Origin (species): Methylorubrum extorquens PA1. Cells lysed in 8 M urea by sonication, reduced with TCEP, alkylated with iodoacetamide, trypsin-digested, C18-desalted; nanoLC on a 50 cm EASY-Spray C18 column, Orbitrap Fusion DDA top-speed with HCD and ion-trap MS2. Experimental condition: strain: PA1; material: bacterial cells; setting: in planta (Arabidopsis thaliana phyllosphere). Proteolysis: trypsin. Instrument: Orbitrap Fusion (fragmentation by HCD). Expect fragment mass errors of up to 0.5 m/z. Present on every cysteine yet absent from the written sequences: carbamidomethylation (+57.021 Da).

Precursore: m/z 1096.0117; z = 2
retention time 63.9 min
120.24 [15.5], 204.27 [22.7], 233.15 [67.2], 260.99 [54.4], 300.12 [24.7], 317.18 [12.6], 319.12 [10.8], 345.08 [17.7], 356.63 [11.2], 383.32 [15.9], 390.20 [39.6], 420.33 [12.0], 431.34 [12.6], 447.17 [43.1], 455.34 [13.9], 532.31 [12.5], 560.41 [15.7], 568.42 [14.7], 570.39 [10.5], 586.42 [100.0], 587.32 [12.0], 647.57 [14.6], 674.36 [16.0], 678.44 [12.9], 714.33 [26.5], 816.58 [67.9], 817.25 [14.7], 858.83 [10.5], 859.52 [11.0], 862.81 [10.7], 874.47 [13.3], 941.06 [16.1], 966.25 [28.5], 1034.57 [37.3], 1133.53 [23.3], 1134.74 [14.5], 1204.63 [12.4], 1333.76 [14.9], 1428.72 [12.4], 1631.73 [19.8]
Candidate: FIIGEPSDQAVCCGAPVADGK 0.99
Calculated monoisotopic mass: 2190.0085 Da; Precursor mass error: +0.1 ppm; From protein: GcrA cell cycle regulator (BK022_05830, A0A1S1PBN2); Position in protein: 37-57; Neutral mass: 2190.009 Da; Order not fixed by the main ion series: F1-I2, I3-G4, P6-D8, G14-A15, P16-V17, G20-K21
Annotated peaks: 204.27 y2 +GK, 319.12 y3 +D, 390.20 y4 +A, 586.42 y6 +PV, 714.33 y8 +GA, 874.47 y9 +C, 1034.57 y10 +C, 1133.53 y11 +V, 1204.63 y12 +A, 1631.73 y16, 816.58 y16 2+, 966.25 y19 2+ +IGE, 260.99 b2 +FI, 431.34 b4 +IG, 560.41 b5 +E, 859.52 b8 +PSD, 568.42 y6-H2O, 233.15 a2, 532.31 a5, 587.32 y6 iso1